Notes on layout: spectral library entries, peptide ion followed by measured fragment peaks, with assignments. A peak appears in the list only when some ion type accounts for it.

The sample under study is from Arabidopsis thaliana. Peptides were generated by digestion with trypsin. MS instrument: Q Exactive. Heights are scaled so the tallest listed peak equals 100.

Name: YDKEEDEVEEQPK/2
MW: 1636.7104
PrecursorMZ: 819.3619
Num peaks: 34
147.11 5 y_1
226.12 6 int QP
226.15 11 y_2-18
244.17 60 y_2
251.10 6 a_2
279.10 6 b_2
354.21 6 y_3-18
355.20 10 y_3-17
372.22 10 y_3
389.18 6 b_3-18
407.19 8 b_3
501.27 15 y_4
518.22 11 b_4-18
536.24 25 b_4
630.31 22 y_5
665.27 14 b_5
671.80 6 y_11-17^2
680.32 100 y_11^2
729.37 11 y_6
737.82 36 y_12^2
780.30 17 b_6
810.35 61 precursor-18^2
858.42 23 y_7
909.34 7 b_7
973.44 34 y_8
1008.41 8 b_8
1084.47 6 y_9-18
1102.49 45 y_9
1137.44 6 b_9
1213.51 5 y_10-18
1231.53 60 y_10
1266.51 5 b_10
1359.63 5 y_11
1394.56 28 b_11
Posterior probability: 0.99

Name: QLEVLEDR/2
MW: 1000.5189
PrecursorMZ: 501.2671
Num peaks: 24
175.12 22 y_1
201.12 5 int EV-28
214.15 17 a_2
224.14 12 b_2-18
225.12 9 b_2-17
229.12 3 int EV
242.15 10 b_2
243.13 3 int LE
266.64 4 y_4^2
273.12 4 y_2-17
290.14 21 y_2
353.18 12 b_3-18
354.17 18 b_3-17
371.19 3 b_3
401.18 3 y_3-18
419.19 33 y_3
452.25 4 b_4-18
492.26 100 precursor-18^2
532.27 64 y_4
631.34 49 y_5
694.38 4 b_6-18
742.38 14 y_6-18
760.38 73 y_6
873.47 16 y_7
Posterior probability: 0.99